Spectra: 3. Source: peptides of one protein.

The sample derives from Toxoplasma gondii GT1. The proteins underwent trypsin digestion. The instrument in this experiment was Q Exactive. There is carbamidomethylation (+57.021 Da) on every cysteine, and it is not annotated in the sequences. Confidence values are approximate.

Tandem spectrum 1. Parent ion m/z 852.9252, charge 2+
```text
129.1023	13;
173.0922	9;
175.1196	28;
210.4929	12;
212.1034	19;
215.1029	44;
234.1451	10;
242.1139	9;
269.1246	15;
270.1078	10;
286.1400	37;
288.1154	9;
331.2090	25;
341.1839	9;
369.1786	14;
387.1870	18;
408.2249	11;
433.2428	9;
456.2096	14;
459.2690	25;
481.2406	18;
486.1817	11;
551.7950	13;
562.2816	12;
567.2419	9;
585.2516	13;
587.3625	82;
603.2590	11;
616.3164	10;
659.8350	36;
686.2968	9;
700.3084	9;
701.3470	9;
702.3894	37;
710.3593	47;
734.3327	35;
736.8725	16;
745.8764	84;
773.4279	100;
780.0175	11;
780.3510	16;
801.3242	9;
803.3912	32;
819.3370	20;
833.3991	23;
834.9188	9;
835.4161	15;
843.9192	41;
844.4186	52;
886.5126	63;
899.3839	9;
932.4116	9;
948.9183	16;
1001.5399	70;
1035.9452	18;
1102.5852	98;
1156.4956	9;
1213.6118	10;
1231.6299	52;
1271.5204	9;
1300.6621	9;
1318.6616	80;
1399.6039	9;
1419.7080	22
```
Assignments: 173.0922 -> int. AT, 175.1196 -> y1, 215.1029 -> b2, 286.1400 -> b3, 331.2090 -> y3, 369.1786 -> b4-H2O, 387.1870 -> b4, 456.2096 -> b5-H2O, 459.2690 -> y4, 551.7950 -> y10^2, 585.2516 -> b6-H2O, 587.3625 -> y5, 603.2590 -> b6, 616.3164 -> y11^2, 659.8350 -> y12^2, 686.2968 -> b7-H2O, 701.3470 -> y13-H2O^2, 702.3894 -> y6, 710.3593 -> y13^2, 736.8725 -> y14-H2O^2, 745.8764 -> y14^2, 773.4279 -> y7, 801.3242 -> b8-H2O, 803.3912 -> y15^2, 819.3370 -> b8, 843.9192 -> parent-H2O^2, 844.4186 -> parent-NH3^2, 886.5126 -> y8, 1001.5399 -> y9, 1102.5852 -> y10, 1213.6118 -> y11-H2O, 1231.6299 -> y11, 1300.6621 -> y12-H2O, 1318.6616 -> y12, 1419.7080 -> y13
Rank 1: VDATSETDIADKQGVR (confidence 0.99)

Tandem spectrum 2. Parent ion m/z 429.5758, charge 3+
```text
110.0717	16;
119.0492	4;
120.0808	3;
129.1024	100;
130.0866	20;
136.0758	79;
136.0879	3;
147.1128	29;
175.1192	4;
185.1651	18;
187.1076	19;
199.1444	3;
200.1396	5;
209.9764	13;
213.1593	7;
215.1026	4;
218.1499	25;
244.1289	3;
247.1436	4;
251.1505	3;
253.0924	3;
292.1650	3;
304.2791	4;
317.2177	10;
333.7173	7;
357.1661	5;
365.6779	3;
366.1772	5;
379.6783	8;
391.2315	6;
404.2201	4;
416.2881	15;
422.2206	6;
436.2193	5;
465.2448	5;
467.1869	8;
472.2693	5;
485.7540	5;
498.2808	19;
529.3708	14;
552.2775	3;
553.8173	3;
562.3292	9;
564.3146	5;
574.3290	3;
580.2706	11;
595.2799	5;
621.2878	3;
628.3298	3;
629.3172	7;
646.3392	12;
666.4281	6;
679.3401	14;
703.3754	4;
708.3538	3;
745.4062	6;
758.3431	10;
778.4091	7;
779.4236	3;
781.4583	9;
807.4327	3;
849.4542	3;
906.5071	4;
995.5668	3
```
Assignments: 110.0717 -> immonium H, 129.1024 -> y1-H2O, 130.0866 -> y1-NH3, 136.0758 -> immonium Y, 147.1128 -> y1, 185.1651 -> int. LV-CO, 187.1076 -> int. DV-CO, 199.1444 -> int. VV, 200.1396 -> y2-H2O, 213.1593 -> int. LV, 215.1026 -> int. DV, 218.1499 -> y2, 244.1289 -> int. KD, 251.1505 -> int. HL, 253.0924 -> int. DH, 292.1650 -> b2, 317.2177 -> y3, 333.7173 -> y6^2, 366.1772 -> int. DHL, 379.6783 -> b6^2, 391.2315 -> y7^2, 416.2881 -> y4, 436.2193 -> b7^2, 465.2448 -> int. VDHL, 467.1869 -> int. DVDH, 485.7540 -> b8^2, 498.2808 -> y9^2, 529.3708 -> y5, 553.8173 -> y10-NH3^2, 562.3292 -> y10^2, 621.2878 -> b5, 666.4281 -> y6, 758.3431 -> b6, 781.4583 -> y7
Rank 1: YKDVDHLVVAK (confidence 0.99)

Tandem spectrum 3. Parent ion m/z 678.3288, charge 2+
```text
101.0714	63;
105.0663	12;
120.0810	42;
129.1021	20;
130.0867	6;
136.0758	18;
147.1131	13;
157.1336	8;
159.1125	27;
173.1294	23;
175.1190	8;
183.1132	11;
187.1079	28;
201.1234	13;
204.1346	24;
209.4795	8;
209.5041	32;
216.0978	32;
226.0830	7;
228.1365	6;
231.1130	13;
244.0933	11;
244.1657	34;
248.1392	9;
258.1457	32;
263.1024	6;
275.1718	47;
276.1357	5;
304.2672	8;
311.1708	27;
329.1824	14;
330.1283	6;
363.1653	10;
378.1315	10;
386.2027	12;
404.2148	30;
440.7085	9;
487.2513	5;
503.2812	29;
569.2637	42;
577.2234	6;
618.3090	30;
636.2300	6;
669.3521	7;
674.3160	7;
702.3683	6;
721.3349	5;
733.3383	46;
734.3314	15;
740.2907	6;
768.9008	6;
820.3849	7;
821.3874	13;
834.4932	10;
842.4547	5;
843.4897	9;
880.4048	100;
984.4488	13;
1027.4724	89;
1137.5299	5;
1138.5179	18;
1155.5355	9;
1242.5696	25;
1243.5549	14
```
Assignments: 101.0714 -> immonium Q, 120.0810 -> immonium F, 129.1021 -> y1-H2O, 130.0867 -> y1-NH3, 147.1131 -> y1, 173.1294 -> a2, 183.1132 -> b2-H2O, 187.1079 -> y2-NH3, 201.1234 -> b2, 204.1346 -> y2, 216.0978 -> int. SQ, 248.1392 -> int. QF-CO, 258.1457 -> y3-NH3, 263.1024 -> int. FD, 275.1718 -> y3, 276.1357 -> int. QF, 311.1708 -> b3-H2O, 329.1824 -> b3, 330.1283 -> int. DDV, 363.1653 -> int. SQF, 378.1315 -> int. FDD, 386.2027 -> y4-H2O, 404.2148 -> y4, 440.7085 -> y8^2, 503.2812 -> y5, 569.2637 -> y10-H2O^2, 618.3090 -> y6, 733.3383 -> y7, 880.4048 -> y8, 1027.4724 -> y9, 1137.5299 -> y10-H2O, 1155.5355 -> y10, 1242.5696 -> y11
Rank 1: ISQFFDDVEAGK (confidence 0.99)

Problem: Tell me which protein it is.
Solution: Protein disulfide-isomerase (TGGT1_211680, A0A125YQI9).

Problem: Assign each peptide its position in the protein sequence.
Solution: VDATSETDIADKQGVR (85-100), ISQFFDDVEAGK (323-334), YKDVDHLVVAK (397-407).

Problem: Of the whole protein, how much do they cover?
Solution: The coverage comes to 39 of 471 residues, or 8%.